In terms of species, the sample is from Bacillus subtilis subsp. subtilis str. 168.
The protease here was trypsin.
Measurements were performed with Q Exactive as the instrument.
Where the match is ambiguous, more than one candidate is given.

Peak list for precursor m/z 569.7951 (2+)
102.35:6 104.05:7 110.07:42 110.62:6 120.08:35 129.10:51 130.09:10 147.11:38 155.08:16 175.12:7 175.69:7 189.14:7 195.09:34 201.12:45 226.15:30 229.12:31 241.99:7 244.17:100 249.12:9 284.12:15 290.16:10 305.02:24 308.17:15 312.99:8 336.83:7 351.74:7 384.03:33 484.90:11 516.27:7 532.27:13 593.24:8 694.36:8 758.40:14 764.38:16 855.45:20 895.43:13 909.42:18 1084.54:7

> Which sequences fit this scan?
* HGLHATFMPK: 99%

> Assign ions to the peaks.
104.05 = immonium M | 110.07 = immonium H | 120.08 = immonium F | 129.10 = y1-H2O | 130.09 = y1-NH3 | 147.11 = y1 | 195.09 = b2 | 226.15 = y2-H2O | 244.17 = y2 | 249.12 = TF internal | 290.16 = b3-H2O | 308.17 = b3 | 516.27 = b5 | 694.36 = y6 | 764.38 = b7 | 895.43 = b8

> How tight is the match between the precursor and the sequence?
The error is +0.3 ppm, given a calculated m/z of 569.7949.

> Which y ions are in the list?
y1, y2 and y6.